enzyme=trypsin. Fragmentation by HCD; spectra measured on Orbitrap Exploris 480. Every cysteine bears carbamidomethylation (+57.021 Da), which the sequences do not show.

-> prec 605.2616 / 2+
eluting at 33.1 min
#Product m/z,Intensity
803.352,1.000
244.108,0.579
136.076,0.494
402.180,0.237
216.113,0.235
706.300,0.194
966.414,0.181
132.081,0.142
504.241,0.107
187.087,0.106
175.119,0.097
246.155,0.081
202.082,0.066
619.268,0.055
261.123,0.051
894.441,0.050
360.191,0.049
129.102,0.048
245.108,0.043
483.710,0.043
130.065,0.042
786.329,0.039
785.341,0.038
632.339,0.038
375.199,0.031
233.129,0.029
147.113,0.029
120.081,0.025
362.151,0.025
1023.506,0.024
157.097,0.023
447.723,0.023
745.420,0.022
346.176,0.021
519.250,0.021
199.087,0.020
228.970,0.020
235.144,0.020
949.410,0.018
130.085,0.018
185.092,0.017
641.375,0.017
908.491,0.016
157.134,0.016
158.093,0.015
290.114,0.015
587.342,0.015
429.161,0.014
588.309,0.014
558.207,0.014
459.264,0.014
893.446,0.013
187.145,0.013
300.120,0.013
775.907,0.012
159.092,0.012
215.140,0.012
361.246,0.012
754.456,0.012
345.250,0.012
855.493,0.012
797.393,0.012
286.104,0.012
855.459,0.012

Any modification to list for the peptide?
No, none to report.

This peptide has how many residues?
The peptide is 10 residues long.

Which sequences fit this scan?
GWYPSDEEAR (confident, 99%)

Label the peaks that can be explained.
y1 175.119
y2 246.155
y3 375.199
y4 504.241
y5 619.268
y6 706.300
y7 803.352
y7^2 402.180
y8 966.414
y8^2 483.710
b2 244.108
y1-NH3 158.093
y7-H2O 785.341
y7-NH3 786.329
a2 216.113
int. PS-CO 157.097
int. PS 185.092
int. YP-CO 233.129
int. YP 261.123
int. PSD 300.120
int. PSDE 429.161
int. PSDEE 558.207
imm. Y 136.076
imm. W 159.092

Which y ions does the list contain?
y1, y2, y3, y4, y5, y6, y7 and y8.

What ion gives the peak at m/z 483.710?
The signal at m/z 483.710 corresponds to y8^2, namely the last 8 residues (YPSDEEAR), charge 2+.

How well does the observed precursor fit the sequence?
A theoretical m/z of 605.2622 puts the error at -1.0 ppm.

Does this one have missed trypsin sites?
None.